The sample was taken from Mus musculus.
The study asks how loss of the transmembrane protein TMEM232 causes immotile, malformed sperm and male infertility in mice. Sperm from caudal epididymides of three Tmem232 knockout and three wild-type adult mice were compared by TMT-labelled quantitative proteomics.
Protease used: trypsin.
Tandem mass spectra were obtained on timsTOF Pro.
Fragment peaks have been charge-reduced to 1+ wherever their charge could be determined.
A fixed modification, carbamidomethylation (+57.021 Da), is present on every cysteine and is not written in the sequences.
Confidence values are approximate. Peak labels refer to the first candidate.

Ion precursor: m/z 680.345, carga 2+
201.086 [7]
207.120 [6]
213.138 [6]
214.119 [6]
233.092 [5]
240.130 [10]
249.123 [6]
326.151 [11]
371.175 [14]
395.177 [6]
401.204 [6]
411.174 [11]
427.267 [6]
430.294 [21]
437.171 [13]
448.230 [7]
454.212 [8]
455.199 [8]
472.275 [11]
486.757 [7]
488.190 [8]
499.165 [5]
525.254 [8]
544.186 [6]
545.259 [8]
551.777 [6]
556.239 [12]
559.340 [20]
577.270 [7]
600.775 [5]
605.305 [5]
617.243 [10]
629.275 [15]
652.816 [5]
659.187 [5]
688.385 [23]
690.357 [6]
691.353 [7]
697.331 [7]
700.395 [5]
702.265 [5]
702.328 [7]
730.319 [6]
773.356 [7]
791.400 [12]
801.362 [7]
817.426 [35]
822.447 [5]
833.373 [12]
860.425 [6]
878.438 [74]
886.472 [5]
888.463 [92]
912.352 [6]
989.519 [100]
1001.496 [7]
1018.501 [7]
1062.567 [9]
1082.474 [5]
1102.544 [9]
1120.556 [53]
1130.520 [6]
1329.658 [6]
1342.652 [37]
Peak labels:
989.519	y9
888.463	y8
1120.556	y10
817.426	y7
688.385	y6
430.294	y4
559.340	y5
371.175	b3
240.130	b2
1102.544	y10-18
454.212	b4-18
455.199	b4-17
525.254	b5-18
201.086	internal AE
486.757	y9-17^2
551.777	y10-18^2
233.092	internal MT
1082.474	b10-18
Assignment: [+26.0157]-VNMTAEEEGLLK
Confidence in the match: likely
Observed mass: 1358.675 Da